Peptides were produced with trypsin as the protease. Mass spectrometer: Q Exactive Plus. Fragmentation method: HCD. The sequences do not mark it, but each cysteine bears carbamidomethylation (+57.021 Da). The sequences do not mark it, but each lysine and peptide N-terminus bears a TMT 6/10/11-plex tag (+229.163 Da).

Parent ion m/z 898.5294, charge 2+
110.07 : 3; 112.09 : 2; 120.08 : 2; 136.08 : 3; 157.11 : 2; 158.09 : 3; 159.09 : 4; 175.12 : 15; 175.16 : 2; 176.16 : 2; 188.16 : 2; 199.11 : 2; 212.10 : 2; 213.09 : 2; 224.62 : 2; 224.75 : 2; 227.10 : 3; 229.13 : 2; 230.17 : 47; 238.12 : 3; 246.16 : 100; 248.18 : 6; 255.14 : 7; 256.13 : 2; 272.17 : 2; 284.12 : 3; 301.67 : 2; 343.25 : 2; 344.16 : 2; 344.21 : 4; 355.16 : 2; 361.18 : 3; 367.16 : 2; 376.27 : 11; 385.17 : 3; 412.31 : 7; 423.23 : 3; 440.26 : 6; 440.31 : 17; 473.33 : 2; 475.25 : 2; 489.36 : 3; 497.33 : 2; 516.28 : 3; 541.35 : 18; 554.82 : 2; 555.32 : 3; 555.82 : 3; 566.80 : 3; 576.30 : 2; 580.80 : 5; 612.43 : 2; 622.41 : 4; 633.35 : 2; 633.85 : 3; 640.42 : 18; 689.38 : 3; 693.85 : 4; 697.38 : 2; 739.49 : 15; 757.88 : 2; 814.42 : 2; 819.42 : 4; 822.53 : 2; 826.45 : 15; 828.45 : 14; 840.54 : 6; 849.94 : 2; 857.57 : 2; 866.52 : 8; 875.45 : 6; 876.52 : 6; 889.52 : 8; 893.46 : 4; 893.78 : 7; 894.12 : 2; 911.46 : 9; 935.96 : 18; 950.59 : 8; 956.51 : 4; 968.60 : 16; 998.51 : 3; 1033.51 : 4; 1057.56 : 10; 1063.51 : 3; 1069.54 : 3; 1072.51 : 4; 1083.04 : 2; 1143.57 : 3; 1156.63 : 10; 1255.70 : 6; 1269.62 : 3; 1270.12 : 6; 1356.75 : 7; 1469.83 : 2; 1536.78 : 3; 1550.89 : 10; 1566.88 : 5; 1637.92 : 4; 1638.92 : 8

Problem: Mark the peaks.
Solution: y1 (175.12); y2 (246.16); y3 (361.18); y8 (828.45); y9 (956.51); y10 (1057.56); y11 (1156.63); y12 (1255.70); y13 (1356.75); y14 (1469.83); b2 (440.31); b3 (541.35); b4 (640.42); b5 (739.49); b6 (840.54); b7 (968.60); b13 (1550.89); y1-18 (157.11); y1-17 (158.09); y2-17 (229.13); y3-17 (344.16); y5-18 (555.32); b4-18 (622.41); b6-18 (822.53); b7-18 (950.59); a2 (412.31); a4 (612.43); precursor-18(2+) (889.52); internal PGT-18 (238.12); internal PGT (256.13); Imm-R-17 (112.09); intact tag (230.17)

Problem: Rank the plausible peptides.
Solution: PLTVVTQPGTIVDAR
Reliability: 99%
Alternatives: n/a

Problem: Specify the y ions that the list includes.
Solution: y1, y2, y3, y8, y9, y10, y11, y12, y13 and y14.

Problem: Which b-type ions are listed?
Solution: b2, b3, b4, b5, b6, b7 and b13.

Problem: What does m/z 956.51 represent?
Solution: m/z 956.51 is due to y9, that is, the last 9 residues (QPGTIVDAR), charge 1+.